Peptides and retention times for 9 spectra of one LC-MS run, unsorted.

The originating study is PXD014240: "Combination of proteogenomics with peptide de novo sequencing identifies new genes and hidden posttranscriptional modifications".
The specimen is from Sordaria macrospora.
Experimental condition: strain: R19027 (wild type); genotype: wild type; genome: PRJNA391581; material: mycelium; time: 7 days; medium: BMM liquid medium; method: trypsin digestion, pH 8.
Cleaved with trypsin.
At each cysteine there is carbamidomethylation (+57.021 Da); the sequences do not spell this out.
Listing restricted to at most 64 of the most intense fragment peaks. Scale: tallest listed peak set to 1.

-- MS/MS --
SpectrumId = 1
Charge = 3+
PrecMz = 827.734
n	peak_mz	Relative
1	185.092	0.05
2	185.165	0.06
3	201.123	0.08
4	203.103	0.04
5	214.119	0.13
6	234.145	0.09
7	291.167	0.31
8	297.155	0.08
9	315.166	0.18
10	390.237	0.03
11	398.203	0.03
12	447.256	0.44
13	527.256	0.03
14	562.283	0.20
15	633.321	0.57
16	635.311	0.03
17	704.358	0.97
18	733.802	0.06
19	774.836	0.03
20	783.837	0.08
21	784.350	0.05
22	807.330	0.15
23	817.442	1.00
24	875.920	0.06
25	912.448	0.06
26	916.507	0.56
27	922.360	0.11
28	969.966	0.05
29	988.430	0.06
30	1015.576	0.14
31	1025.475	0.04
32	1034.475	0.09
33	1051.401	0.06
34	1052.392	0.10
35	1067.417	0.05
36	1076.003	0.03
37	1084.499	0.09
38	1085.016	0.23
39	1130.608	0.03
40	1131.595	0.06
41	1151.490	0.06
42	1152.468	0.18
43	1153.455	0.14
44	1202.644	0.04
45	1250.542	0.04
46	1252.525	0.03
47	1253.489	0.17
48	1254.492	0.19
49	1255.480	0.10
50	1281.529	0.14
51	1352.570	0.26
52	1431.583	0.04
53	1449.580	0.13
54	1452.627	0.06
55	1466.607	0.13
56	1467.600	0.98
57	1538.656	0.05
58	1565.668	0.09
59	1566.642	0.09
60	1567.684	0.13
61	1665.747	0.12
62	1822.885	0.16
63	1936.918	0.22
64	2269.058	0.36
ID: GGVTTEDGDRYEADVVIAADGVGSK
Conf.: 99%
Assignments:
185.092,TT-H2O internal
201.123,VT internal
203.103,TT internal
214.119,b_3
234.145,y_2
291.167,y_3
297.155,b_4-H2O
315.166,b_4
390.237,y_4
398.203,b_5-H2O
447.256,y_5
562.283,y_6
633.321,y_7
704.358,y_8
733.802,b_14++
817.442,y_9
916.507,y_10
988.430,b_10
1015.576,y_11
1130.608,y_12
1151.490,b_11
1449.580,b_14-NH3
1466.607,b_14
1565.668,b_15
1936.918,y_19
RT: 50.9 min

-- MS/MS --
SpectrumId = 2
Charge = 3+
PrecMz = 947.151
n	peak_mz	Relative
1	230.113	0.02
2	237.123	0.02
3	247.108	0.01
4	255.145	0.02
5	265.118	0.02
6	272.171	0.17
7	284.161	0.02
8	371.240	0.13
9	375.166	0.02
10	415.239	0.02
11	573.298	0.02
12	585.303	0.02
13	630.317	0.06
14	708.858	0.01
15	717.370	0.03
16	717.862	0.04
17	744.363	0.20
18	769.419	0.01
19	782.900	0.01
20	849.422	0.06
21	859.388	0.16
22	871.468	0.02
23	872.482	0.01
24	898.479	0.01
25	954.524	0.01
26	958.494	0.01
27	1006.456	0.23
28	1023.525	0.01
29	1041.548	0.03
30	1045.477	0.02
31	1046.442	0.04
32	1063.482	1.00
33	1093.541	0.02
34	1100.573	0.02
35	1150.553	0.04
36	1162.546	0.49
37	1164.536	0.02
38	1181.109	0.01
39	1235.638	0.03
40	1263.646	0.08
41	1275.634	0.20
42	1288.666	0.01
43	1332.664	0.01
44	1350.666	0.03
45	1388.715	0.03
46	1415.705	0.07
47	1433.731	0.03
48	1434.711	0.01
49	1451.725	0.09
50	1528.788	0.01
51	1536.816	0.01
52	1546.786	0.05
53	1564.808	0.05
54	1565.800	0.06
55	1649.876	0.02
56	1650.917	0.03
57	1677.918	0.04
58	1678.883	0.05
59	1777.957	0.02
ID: YTQSGGVRPFGISTLIVGFDNGSDVPR
Conf.: 99%
Assignments:
230.113,TQ internal
237.123,a_2
247.108,b_2-H2O
255.145,y_2-NH3
265.118,b_2
272.171,y_2
371.240,y_3
375.166,b_3-H2O
573.298,y_5
630.317,y_6
744.363,y_7
849.422,b_8
859.388,y_8
1006.456,y_9
1045.477,y_10-H2O
1046.442,y_10-NH3
1063.482,y_10
1093.541,b_10
1150.553,b_11
1162.546,y_11
1263.646,b_12
1275.634,y_12
1332.664,b_13-H2O
1350.666,b_13
1388.715,y_13
1434.711,b_14-NH3
1451.725,b_14
1536.816,a_15
1546.786,b_15-H2O
1564.808,b_15
1565.800,b_15 M+1
RT: 81.1 min

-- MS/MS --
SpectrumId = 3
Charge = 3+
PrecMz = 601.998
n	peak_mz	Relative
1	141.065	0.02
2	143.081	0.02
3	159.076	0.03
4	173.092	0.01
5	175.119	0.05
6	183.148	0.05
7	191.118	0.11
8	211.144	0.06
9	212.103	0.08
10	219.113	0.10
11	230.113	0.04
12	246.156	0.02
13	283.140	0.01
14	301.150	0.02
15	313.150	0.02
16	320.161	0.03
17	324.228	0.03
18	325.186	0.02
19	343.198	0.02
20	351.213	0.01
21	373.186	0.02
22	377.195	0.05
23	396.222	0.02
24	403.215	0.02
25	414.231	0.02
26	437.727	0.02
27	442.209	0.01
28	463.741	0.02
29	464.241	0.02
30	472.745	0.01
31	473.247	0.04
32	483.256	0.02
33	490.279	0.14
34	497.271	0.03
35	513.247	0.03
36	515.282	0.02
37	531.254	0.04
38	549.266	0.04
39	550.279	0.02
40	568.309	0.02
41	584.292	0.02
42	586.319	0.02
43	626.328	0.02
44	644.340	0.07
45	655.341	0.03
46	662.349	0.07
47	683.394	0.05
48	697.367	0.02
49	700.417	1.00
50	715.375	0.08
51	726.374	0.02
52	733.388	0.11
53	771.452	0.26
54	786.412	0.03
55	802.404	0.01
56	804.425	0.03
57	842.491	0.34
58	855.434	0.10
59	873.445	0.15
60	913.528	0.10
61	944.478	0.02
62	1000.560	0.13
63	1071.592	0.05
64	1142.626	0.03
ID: FATASALAASAAAPLLMAR
Conf.: 99%
Assignments:
141.065,AS-H2O internal
143.081,AA internal
159.076,AS internal
173.092,AT internal
175.119,y_1
183.148,PL-CO internal
191.118,a_2
211.144,PL internal
212.103,ASA-H2O internal
219.113,b_2
230.113,ASA internal
246.156,y_2
301.150,AASA internal
320.161,b_3
324.228,PLL internal
343.198,ASAL internal
373.186,b_4-H2O
377.195,y_3
490.279,y_4
531.254,b_6-H2O
549.266,b_6
644.340,b_7-H2O
662.349,b_7
683.394,y_6-NH3
700.417,y_6
715.375,b_8-H2O
733.388,b_8
771.452,y_7
786.412,b_9-H2O
804.425,b_9
842.491,y_8
873.445,b_10-H2O
913.528,y_9
944.478,b_11-H2O
1000.560,y_10
1071.592,y_11
1142.626,y_12
RT: 81.6 min

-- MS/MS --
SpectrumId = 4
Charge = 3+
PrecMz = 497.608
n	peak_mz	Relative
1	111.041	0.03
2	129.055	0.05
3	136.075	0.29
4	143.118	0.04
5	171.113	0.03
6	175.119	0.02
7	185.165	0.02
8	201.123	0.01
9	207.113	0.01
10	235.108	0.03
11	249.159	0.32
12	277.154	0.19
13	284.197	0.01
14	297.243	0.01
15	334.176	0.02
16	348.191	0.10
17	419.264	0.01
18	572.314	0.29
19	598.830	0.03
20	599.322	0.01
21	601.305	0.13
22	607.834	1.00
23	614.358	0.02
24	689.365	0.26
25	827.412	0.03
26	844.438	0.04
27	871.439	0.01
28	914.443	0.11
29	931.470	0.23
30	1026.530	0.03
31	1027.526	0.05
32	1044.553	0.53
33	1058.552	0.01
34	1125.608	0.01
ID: LYAVISSRPGQSGR
Conf.: 99%
Assignments:
136.075,imm(Y)
143.118,AV-CO internal
171.113,AV internal
175.119,y_1
201.123,IS internal
207.113,YA-CO internal
235.108,YA internal
249.159,a_2
277.154,b_2
284.197,AVI internal
334.176,YAV internal
348.191,b_3
572.314,y_11++
598.830,y_12-H2O++
599.322,y_12-NH3++
601.305,y_6
607.834,y_12++
689.365,y_13++
827.412,y_8-NH3
844.438,y_8
914.443,y_9-NH3
931.470,y_9
1027.526,y_10-NH3
1044.553,y_10
1125.608,y_11-H2O
RT: 23.8 min

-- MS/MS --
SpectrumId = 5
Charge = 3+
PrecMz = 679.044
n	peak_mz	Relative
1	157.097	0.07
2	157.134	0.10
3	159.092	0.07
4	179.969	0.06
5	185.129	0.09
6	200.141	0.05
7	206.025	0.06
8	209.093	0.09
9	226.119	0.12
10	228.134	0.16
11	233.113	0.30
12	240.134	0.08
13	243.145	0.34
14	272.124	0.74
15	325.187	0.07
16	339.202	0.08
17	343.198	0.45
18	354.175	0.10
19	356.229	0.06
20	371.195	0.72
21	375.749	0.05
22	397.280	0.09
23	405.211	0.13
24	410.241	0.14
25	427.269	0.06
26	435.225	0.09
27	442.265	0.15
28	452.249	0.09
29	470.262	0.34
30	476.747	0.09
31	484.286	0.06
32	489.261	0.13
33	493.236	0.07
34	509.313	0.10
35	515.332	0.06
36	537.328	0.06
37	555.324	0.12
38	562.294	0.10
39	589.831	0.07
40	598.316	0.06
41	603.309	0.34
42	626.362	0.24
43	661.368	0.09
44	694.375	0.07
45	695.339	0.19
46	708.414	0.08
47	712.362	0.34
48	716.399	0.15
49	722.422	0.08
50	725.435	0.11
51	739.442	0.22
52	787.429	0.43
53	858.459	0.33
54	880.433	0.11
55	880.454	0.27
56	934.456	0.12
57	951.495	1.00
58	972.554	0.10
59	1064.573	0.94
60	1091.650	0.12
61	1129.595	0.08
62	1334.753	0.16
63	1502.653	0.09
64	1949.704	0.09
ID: VGDVVGANPAAILAALNKQVD
Conf.: 99%
Assignments:
157.097,b_2
157.134,AI-CO internal
185.129,AI internal
200.141,LN-CO internal
228.134,LN internal
233.113,y_2
240.134,PAA internal
243.145,NK internal
272.124,b_3
343.198,a_4
354.175,ANPA internal
356.229,LNK internal
371.195,b_4
427.269,ALNK internal
442.265,a_5
452.249,b_5-H2O
470.262,b_5
484.286,LNKQ internal
489.261,y_4
598.316,b_7
603.309,y_5
695.339,b_8-NH3
712.362,b_8
716.399,y_6
787.429,y_7
858.459,y_8
880.454,b_10
934.456,b_11-NH3
951.495,b_11
1064.573,b_12
RT: 95.2 min

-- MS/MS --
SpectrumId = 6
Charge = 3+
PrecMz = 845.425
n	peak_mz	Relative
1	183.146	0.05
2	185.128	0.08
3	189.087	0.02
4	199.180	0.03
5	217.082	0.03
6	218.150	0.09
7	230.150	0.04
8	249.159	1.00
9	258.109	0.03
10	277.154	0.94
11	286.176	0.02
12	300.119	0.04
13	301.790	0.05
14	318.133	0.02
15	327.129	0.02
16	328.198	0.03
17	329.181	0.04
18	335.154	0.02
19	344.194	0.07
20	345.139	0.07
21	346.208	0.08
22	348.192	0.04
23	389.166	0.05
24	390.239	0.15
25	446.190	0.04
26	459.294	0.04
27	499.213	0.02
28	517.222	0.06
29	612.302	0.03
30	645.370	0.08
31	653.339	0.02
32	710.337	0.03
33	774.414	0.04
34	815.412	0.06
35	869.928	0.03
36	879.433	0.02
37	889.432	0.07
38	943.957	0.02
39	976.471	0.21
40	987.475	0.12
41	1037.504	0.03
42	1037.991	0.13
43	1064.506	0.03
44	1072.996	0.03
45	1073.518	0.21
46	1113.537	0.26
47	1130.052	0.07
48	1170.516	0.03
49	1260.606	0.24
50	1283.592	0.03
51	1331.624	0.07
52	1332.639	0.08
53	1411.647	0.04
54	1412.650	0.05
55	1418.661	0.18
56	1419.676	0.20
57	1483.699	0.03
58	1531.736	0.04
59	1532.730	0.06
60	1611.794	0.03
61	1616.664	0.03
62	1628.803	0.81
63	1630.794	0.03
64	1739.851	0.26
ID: YLIATSEQPISAFHSDEWLQAK
Conf.: 99%
Assignments:
185.128,IA internal
189.087,TS internal
217.082,SE internal
218.150,y_2
230.150,y_4++
249.159,a_2
258.109,EQ internal
277.154,b_2
286.176,IAT internal
327.129,SEQ-H2O internal
328.198,y_3-H2O
329.181,y_3-NH3
345.139,SEQ internal
346.208,y_3
389.166,ATSE internal
390.239,b_3
446.190,TSEQ internal
459.294,y_4
645.370,y_5
653.339,PISAFH internal
774.414,y_6
869.928,y_15-H2O++
889.432,y_7
976.471,y_8
1037.504,y_18++
1064.506,y_19-NH3++
1072.996,y_19++
1113.537,y_9
1260.606,y_10
1331.624,y_11
1332.639,y_11 M+1
1418.661,y_12
1419.676,y_12 M+1
1531.736,y_13
1532.730,y_13 M+1
1611.794,y_14-NH3
1628.803,y_14
1739.851,y_15-NH3
RT: 70.0 min

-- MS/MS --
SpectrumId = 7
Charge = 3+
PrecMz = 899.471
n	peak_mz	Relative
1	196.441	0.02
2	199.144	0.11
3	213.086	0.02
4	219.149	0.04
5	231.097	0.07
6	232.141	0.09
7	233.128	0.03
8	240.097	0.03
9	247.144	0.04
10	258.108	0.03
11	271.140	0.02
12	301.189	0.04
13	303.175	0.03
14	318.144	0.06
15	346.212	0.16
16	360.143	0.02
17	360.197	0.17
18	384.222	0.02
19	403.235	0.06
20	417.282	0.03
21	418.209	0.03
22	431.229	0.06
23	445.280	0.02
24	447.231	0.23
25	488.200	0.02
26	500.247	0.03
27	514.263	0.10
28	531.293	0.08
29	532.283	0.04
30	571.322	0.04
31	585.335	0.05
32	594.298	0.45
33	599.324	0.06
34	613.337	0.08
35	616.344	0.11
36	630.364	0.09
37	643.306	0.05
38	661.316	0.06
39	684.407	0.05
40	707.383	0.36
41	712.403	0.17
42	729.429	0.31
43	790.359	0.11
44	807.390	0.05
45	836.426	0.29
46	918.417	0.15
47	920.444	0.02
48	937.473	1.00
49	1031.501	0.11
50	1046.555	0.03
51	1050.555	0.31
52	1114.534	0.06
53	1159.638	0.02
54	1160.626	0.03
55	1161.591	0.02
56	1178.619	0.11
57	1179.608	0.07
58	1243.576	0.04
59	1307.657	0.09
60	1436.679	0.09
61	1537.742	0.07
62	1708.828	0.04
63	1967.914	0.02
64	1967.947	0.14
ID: VVFVGNIPYGLTEEQITEIFSGAGR
Conf.: 99%
Assignments:
199.144,b_2
213.086,TE-H2O internal
219.149,VF-CO internal
231.097,TE internal
232.141,y_2
240.097,EQ-H2O internal
247.144,VF internal
258.108,EQ internal
271.140,VGN internal
303.175,y_3
318.144,PYG internal
346.212,b_3
360.197,y_4
384.222,VGNI internal
403.235,VFVG internal
417.282,a_4
418.209,FVGN internal
431.229,IPYG internal
445.280,b_4
447.231,y_5
488.200,TEEQ internal
594.298,y_6
599.324,b_6-NH3
616.344,b_6
661.316,PYGLTE internal
707.383,y_7
712.403,b_7-NH3
729.429,b_7
836.426,y_8
920.444,y_9-NH3
937.473,y_9
1046.555,b_10
1050.555,y_10
1159.638,b_11
1161.591,y_11-NH3
1178.619,y_11
1307.657,y_12
1537.742,y_14
1967.947,y_18
RT: 109.7 min

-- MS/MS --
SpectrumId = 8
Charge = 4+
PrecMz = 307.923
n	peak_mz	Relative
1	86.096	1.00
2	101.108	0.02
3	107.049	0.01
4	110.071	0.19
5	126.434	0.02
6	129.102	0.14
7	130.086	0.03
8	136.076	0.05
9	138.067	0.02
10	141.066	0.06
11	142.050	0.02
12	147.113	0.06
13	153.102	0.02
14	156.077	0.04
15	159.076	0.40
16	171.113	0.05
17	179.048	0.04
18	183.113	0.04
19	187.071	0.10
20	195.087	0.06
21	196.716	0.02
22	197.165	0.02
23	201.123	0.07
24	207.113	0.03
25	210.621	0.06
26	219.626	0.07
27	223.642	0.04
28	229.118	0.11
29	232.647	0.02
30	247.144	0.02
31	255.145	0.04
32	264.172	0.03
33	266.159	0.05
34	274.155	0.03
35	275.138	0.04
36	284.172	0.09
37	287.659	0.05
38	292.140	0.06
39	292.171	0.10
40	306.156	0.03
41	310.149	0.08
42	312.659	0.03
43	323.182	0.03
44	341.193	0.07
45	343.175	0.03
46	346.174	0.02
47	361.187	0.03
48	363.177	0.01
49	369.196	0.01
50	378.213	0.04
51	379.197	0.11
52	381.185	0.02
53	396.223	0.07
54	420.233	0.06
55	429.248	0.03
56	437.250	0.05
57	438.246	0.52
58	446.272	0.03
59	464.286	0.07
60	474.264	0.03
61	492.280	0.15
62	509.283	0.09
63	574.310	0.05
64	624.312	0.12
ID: KYSILDAPGHK
Conf.: 99%
Assignments:
86.096,imm(L/I)
101.108,a_1
110.071,imm(H)
129.102,y_1-H2O
130.086,y_1-NH3
136.076,imm(Y)
147.113,y_1
159.076,DA-CO internal
183.113,SI-H2O internal
187.071,DA internal
195.087,GH internal
201.123,SI internal
219.626,y_4++
229.118,LD internal
255.145,y_5++
264.172,a_2
266.159,y_2-H2O
274.155,b_2-H2O
275.138,b_2-NH3
284.172,y_2
292.140,PGH internal
312.659,y_6++
323.182,y_3-H2O
341.193,y_3
361.187,b_3-H2O
363.177,APGH internal
369.196,y_7++
379.197,b_3
396.223,b_7++
420.233,y_4-H2O
438.246,y_4
464.286,a_4
492.280,b_4
509.283,y_5
624.312,y_6
RT: 14.3 min

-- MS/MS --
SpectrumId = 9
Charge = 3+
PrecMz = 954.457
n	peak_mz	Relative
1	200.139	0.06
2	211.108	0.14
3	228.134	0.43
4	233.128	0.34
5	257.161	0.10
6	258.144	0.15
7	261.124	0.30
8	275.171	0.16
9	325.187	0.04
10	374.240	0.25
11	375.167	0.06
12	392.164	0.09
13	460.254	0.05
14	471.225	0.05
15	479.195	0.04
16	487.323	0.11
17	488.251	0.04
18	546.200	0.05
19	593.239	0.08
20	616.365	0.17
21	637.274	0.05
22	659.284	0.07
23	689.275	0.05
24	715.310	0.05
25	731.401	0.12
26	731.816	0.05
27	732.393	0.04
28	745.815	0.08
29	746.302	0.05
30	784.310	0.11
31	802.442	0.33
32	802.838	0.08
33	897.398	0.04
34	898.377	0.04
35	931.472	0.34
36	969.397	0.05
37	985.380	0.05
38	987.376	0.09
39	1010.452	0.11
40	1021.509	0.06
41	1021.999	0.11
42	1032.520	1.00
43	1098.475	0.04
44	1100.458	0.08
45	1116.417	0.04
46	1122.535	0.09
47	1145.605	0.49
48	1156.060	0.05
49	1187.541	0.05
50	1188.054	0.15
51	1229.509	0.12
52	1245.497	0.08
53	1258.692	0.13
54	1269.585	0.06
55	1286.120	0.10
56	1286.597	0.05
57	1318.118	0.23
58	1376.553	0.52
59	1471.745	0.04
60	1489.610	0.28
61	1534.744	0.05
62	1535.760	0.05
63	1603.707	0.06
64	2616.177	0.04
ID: INPYMSNPCHIEM(ox)ILTEADEIVQK
Conf.: 95%
Assignments:
200.139,a_2
211.108,b_2-NH3
228.134,b_2
233.128,PY-CO internal
257.161,y_2-H2O
258.144,y_2-NH3
261.124,PY internal
275.171,y_2
325.187,b_3
374.240,y_3
375.167,NPY internal
392.164,PYM internal
460.254,a_4
471.225,b_4-NH3
479.195,PYMS internal
487.323,y_4
488.251,b_4
593.239,PYMSN internal
616.365,y_5
637.274,PCHIE internal
731.401,y_6
784.310,PCHIEM(ox) internal
931.472,y_8
1021.509,y_17++
1032.520,y_9
1145.605,y_10
1187.541,y_20++
1258.692,y_11
1534.744,y_13
1535.760,y_13 M+1
2616.177,y_22-H2O
RT: 84.3 min